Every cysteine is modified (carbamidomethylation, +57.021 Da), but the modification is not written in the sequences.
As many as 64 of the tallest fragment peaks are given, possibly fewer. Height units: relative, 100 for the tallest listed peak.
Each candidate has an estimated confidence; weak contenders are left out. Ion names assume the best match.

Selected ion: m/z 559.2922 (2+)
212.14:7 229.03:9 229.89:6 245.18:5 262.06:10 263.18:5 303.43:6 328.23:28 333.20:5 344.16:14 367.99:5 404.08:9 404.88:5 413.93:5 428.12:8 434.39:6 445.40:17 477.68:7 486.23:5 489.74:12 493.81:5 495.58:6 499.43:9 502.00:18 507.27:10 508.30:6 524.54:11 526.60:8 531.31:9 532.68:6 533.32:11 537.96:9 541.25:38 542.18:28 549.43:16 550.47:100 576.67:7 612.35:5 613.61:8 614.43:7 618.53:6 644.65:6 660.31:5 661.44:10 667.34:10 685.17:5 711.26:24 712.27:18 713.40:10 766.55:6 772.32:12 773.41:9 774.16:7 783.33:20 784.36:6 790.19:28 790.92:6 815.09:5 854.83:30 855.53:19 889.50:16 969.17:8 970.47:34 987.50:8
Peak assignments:
| m/z | ion |
|---|---|
| 434.39 | y3 |
| 533.32 | y4 |
| 661.44 | y5 |
| 889.50 | y7 |
| 445.40 | y7^2+ |
| 229.03 | b2 |
| 328.23 | b3 |
| 212.14 | b2-NH3 |
| 667.34 | b6-NH3 |
| 550.47 | prec-H2O^2+ |
Top hit: NNVEQVMKR, probability 0.99
Mods: none
Molecular formula: C45H80N16O15S
Intensity explained: 27%
Bond coverage: 5 of 8
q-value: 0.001
From protein: 23S rRNA m(5)U-1939 methyltransferase (C8U37_10689, A0A2T5IMB5)
Position in protein: 105-113
Residues the ladder does not order: M7-R9

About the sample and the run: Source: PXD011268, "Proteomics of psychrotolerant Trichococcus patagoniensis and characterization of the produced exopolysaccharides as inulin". Derived from Trichococcus patagoniensis. Sample details: strain: DSM 18806T; material: cells; treatment: growth at 30 °C; extract: French press lysate, in-gel tryptic digest; fraction: gel slice b. Proteins were proteolysed with trypsin. The spectra come from LTQ Orbitrap, and fragmentation was by CID. Expect fragment mass errors of up to 0.5 m/z.